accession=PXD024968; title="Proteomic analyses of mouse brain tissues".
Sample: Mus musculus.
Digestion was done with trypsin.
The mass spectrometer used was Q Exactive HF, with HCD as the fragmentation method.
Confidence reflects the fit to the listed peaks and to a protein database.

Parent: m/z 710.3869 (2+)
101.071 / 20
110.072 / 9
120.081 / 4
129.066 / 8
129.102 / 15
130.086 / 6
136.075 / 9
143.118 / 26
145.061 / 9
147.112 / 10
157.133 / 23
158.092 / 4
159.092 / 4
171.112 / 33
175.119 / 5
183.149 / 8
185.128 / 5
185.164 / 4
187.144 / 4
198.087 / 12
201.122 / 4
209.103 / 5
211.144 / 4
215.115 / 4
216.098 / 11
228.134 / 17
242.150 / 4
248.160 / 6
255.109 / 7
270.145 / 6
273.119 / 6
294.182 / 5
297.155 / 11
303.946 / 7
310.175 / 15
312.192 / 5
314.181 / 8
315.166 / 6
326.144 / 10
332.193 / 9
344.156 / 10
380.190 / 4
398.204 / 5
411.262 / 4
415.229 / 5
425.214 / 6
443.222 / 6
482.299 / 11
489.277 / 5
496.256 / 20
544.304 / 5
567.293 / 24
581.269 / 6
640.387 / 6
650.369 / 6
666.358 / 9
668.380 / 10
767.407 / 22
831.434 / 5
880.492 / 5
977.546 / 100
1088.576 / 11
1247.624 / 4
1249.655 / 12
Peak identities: 101.071 -> imm. Q | 129.066 -> int AG | 129.102 -> y1-18 | 130.086 -> y1-17 | 136.075 -> imm. Y | 143.118 -> a2 | 145.061 -> int GS | 147.112 -> y1 | 159.092 -> imm. W | 171.112 -> b2 | 183.149 -> int PI-28 | 198.087 -> int SQ-18 | 201.122 -> int TV | 211.144 -> int PI | 216.098 -> int SQ | 228.134 -> b3 | 255.109 -> int GSQ-18 | 273.119 -> int GSQ | 294.182 -> int PIT-18 | 297.155 -> b4-18 | 310.175 -> y2 | 312.192 -> int PIT | 315.166 -> b4 | 344.156 -> int AGSQ | 411.262 -> int PITV | 415.229 -> a5 | 425.214 -> b5-18 | 443.222 -> b5 | 482.299 -> int PITVA | 489.277 -> y8(2+) | 496.256 -> y3 | 544.304 -> y9-18(2+) | 567.293 -> y4 | 666.358 -> y5 | 668.380 -> int PITVAW | 767.407 -> y6 | 880.492 -> y7 | 977.546 -> y8 | 1088.576 -> y9-17 | 1249.655 -> y11
Proposed peptide: VAGSQPITVAWYK
Estimated confidence: high, 99%
Molecular formula: C67H102N16O18
Monoisotopic mass: 1418.7558 Da
Share of listed intensity explained: 77%
Cleavages seen: 11 of 12
Protein match: Titin (Ttn, A2ASS6)
Location: 9161-9173
Species: Mus musculus
Order not fixed by the main ion series: V1-A2